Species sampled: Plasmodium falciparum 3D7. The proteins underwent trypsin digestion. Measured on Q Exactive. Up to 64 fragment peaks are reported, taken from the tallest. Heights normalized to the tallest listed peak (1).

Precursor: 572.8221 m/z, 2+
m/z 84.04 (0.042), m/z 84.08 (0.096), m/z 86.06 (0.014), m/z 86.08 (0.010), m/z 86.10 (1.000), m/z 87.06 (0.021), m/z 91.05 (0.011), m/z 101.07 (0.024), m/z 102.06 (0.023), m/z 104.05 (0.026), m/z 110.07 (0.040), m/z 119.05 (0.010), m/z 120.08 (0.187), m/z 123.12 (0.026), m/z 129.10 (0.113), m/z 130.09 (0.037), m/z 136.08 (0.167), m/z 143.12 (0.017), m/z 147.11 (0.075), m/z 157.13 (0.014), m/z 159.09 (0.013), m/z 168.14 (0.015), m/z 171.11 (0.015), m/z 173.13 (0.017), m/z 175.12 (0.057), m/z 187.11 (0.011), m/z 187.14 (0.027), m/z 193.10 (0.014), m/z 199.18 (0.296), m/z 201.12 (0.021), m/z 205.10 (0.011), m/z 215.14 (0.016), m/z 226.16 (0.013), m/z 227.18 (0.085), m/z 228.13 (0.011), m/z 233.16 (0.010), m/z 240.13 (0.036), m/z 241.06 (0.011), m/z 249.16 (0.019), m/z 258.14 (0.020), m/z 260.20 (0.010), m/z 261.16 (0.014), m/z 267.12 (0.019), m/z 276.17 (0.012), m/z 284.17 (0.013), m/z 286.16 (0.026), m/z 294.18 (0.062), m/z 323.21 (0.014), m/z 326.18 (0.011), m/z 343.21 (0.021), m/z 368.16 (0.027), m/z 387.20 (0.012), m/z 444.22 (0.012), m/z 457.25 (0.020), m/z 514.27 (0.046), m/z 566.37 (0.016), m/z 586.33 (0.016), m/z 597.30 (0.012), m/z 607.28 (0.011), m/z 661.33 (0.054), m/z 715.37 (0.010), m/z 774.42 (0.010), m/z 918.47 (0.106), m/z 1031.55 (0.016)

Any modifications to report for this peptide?
None.

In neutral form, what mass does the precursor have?
The value is 1143.630 Da, the product of (m/z − 1.00728) and 2.

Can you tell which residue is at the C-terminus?
K, that is, lysine.

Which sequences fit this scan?
1. LLGSIFGYFK | 99%

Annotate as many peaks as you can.
147.11: y1; 294.18: y2; 457.25: y3; 514.27: y4; 661.33: y5; 774.42: y6; 918.47: y8; 1031.55: y9; 227.18: b2; 129.10: y1-18; 130.09: y1-17; 276.17: y2-18; 199.18: a2; 143.12: int. LG-28; 171.11: int. LG; 173.13: int. SI-28; 201.12: int. SI; 205.10: int. FG; 233.16: int. IF-28; 240.13: int. LGS-18; 258.14: int. LGS; 261.16: int. IF; 368.16: int. FGY; 84.08: immonium K-17; 86.10: immonium L/I; 120.08: immonium F; 136.08: immonium Y

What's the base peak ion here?
That's immonium L/I at m/z 86.10, in other words the immonium ion of leucine or isoleucine.